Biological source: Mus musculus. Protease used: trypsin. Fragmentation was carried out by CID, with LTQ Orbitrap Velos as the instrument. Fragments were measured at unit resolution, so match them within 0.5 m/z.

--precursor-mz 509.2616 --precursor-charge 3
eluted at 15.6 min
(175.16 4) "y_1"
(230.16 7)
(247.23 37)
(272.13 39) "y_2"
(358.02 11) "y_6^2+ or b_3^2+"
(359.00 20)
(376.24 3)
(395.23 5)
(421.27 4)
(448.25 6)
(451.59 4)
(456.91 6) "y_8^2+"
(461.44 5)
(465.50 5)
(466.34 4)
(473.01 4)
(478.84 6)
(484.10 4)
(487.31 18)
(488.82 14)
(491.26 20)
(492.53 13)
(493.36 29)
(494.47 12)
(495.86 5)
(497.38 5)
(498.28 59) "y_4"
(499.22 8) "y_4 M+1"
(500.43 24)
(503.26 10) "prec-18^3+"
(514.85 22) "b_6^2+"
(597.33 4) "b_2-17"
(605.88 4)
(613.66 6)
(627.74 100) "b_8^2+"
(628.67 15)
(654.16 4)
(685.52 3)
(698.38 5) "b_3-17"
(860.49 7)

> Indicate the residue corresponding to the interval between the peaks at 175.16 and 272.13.
The gap amounts to 96.97; the matching residue is proline (P) at residue mass 97.05.

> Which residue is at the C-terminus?
That is arginine (R).

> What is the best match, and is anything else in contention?
[TMT6plex]-RC[Nethylmaleimide]TPTDPEPR 98%

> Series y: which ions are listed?
y1, y2, y4 and y8.

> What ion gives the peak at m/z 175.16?
The peak at m/z 175.16 is assigned to y_1, which represents the last residue (R), charge 1+.

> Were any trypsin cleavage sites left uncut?
Cleavage was missed after R1, for a total of 1.